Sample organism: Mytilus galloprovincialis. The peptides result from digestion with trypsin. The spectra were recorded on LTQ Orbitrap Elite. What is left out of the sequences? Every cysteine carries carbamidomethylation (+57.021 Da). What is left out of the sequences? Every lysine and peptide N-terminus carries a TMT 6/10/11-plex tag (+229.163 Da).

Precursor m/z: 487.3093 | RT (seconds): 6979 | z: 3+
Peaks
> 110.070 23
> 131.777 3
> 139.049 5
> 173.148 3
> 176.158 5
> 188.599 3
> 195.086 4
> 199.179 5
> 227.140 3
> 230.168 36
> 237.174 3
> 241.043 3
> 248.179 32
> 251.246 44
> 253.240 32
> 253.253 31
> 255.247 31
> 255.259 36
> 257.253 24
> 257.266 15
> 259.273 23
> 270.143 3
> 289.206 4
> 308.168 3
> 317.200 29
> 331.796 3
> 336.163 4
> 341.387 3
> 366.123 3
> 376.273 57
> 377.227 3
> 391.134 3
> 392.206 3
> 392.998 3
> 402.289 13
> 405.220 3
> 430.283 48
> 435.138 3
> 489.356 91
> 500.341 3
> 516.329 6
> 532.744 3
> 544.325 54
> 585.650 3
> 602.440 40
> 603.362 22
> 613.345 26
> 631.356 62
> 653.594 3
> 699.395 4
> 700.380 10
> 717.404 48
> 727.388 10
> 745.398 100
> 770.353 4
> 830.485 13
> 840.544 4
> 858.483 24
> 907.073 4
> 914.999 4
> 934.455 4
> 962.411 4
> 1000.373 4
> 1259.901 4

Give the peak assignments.
y1 (376.27) | y2 (489.36) | y3 (602.44) | b1 (317.20) | b2 (430.28) | b3 (544.33) | b4 (631.36) | b5 (745.40) | b6 (858.48) | b4-18 (613.35) | b5-18 (727.39) | a1 (289.21) | a2 (402.29) | a3 (516.33) | a4 (603.36) | a5 (717.40) | a6 (830.49) | intact tag (230.17)

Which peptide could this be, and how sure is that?
SINSNILLK
Certainty: 99%

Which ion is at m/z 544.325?
Peak at m/z 544.325, assigned b3: the first 3 residues (SIN), charge 1+.

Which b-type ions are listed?
b1, b2, b3, b4, b5 and b6.